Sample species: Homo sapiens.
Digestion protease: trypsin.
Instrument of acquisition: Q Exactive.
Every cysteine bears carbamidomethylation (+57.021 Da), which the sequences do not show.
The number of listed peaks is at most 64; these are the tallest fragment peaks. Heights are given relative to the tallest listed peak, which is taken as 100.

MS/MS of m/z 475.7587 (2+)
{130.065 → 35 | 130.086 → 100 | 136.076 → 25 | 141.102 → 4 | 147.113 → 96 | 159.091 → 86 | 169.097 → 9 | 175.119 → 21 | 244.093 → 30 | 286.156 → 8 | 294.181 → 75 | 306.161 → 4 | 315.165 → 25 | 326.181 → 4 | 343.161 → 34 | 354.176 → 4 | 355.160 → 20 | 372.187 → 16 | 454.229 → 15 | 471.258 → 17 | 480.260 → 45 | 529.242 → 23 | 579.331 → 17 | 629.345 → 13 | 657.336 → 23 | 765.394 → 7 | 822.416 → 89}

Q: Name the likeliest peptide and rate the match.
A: KGADVWFK - 0.99

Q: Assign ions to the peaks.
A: y1 (147.113) | y2 (294.181) | y3 (480.260) | y4 (579.331) | y6 (765.394) | y7 (822.416) | b4 (372.187) | b5 (471.258) | b6 (657.336) | y1-17 (130.086) | b2-17 (169.097) | b4-18 (354.176) | b4-17 (355.160) | b5-17 (454.229) | a6 (629.345) | int(GAD) (244.093) | int(VW) (286.156) | int(GADV) (343.161) | imm W (159.091)

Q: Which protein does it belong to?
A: Protein S100-A8 (S100A8, P05109), residues 49 to 56.

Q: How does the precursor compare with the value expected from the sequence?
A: The calculated value is m/z 475.7584, and the resulting error is +0.7 ppm.

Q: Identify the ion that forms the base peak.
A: The ion y1-17 accounts for m/z 130.086: the last residue (K), charge 1+ after loss of ammonia.

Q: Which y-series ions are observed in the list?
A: y1, y2, y3, y4, y6 and y7.